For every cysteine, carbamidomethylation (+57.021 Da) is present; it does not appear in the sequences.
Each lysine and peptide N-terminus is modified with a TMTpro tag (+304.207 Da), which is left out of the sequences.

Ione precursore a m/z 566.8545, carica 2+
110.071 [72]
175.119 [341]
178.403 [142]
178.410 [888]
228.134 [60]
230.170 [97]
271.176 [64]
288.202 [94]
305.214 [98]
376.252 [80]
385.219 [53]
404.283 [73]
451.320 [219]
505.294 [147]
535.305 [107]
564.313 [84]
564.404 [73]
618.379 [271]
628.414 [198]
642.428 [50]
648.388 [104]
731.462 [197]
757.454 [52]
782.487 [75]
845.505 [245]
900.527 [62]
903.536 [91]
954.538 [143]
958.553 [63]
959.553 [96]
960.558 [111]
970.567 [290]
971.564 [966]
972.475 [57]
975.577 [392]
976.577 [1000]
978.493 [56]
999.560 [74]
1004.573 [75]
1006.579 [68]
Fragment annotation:
175.119,y1
271.176,y2-NH3
288.202,y2
305.214,tag ion
376.252,b1
385.219,y3-NH3
505.294,b2
618.379,b3
628.414,y5
731.462,b4
757.454,y6
845.505,b5
Call: AELLNLR
Chance of being right: 99%
Mods: only the fixed ones | Monoisotopic mass: 1131.6936 Da | Matched intensity: 25% | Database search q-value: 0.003

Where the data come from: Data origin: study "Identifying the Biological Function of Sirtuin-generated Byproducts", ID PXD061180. Sample source (organism): Homo sapiens. Sample conditions: strain: HCT116; material: cell lysate; extract: soluble fraction after 48-58 °C heat gradient; multiplexed treatments: water control, O-acetyl-ADP-ribose, ADP-ribose, nicotinamide, NAD, AMP (1 mM each). Peptides were generated by digestion with trypsin. Which instrument and fragmentation? Orbitrap Fusion Lumos and HCD.